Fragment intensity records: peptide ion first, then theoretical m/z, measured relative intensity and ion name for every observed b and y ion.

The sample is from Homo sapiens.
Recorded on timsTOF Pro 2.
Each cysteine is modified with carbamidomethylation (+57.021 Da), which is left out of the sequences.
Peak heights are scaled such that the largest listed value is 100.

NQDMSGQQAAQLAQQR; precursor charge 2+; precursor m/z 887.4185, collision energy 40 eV
303.178 35 y2
358.136 29 b3
431.236 100 y3
489.176 40 b4
502.273 49 y4
576.208 39 b5
615.357 78 y5
743.416 66 y6
761.288 50 b7
814.453 58 y7
885.490 93 y8
889.347 9 b8
960.384 25 b9
1013.549 40 y9
1031.421 58 b10
1141.607 23 y10
1198.629 49 y11
1272.564 33 b12
1285.661 63 y12
1416.701 35 y13
1531.728 28 y14

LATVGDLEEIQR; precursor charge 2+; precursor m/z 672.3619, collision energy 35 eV
286.176 65 b3
303.178 54 y2
416.262 37 y3
442.266 32 b5
545.304 67 y4
674.347 32 y5
787.431 34 y6
799.420 38 b8
902.458 41 y7
959.479 100 y8
1041.546 40 b10
1058.548 23 y9
1159.595 19 y10

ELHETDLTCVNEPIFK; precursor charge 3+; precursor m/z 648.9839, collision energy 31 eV
294.181 33 y2
380.193 55 b3
470.225 61 b8 2+
503.755 100 y8 2+
504.318 48 y4
509.235 61 b4
550.240 26 b9 2+
633.361 61 y5
721.317 50 b12 2+
725.310 47 b6
747.404 47 y6
838.394 20 b7
846.472 31 y7
939.442 47 b8
1006.503 27 y8
1107.550 29 y9

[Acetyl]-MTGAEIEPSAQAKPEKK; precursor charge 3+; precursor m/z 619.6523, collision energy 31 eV
275.208 77 y2
403.165 98 b4
501.303 67 y4
542.311 75 y10 2+
606.833 68 y11 2+
629.398 56 y5
663.375 76 y12 2+
700.435 100 y6
727.896 69 y13 2+
763.415 62 y14 2+
791.925 55 y15 2+
828.494 29 y7
842.449 52 y16 2+
1083.616 27 y10